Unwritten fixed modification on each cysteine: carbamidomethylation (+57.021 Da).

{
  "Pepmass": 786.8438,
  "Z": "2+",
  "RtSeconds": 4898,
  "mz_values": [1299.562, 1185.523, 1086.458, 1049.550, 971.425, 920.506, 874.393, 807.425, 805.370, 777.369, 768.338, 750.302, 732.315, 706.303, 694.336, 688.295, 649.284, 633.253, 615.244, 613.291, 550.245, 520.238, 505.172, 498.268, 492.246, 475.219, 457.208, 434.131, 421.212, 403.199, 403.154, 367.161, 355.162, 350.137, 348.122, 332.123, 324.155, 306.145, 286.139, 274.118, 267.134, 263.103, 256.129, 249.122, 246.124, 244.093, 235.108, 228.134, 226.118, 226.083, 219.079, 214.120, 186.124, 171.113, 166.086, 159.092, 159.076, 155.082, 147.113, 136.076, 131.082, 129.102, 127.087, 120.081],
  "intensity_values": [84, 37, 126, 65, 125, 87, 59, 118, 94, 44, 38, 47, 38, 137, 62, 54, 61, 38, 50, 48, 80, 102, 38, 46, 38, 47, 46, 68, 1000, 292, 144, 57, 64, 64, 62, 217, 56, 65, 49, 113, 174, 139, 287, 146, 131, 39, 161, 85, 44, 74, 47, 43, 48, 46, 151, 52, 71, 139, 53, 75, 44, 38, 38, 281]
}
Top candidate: DFSAVEGVSMEPGTF
How sure: 99%
Modified residues: none | Mass error: -5.3 ppm | Backbone bonds with an ion: 11 of 14 | Specificity: one end was not made by the enzyme | Order not fixed by the main ion series: D1-F2, A4-V5, S9-M10
Peak annotations: y4 (421.212), y4-H2O (403.199), internal PGT (256.129), immonium F (120.081), b3-H2O (332.123), y2 (267.134), a2 (235.108), y1 (166.086), y2-H2O (249.122), b4-H2O (403.154), internal PG (155.082), b2 (263.103), b7 (706.303), b5 (520.238), b8 (805.370), y5 (550.245), internal SA (159.076), y3-H2O (306.145), b3 (350.137), internal SME (348.122), b6 (649.284), b9-H2O (874.393), y3 (324.155), b7-H2O (688.295), internal VEG (286.139), y7-H2O (750.302), internal SM (219.079), internal AV (171.113), internal SA-CO (131.082), a5 (492.246), internal PG-CO (127.087), y7 (768.338)

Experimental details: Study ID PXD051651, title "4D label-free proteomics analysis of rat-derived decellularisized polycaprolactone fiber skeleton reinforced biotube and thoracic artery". This one is from Rattus norvegicus. The study profiles the proteins in two decellularized rat-derived scaffolds to judge their capacity to induce vascular regeneration as vascular grafts. It compares a decellularized polycaprolactone fiber skeleton reinforced biotube with decellularized thoracic artery using label-free proteomics. Conditions of this sample: material: decellularized polycaprolactone fiber reinforced biotube. Digestion was done with trypsin. For these measurements the instrument was Orbitrap Fusion and fragmentation was done by HCD.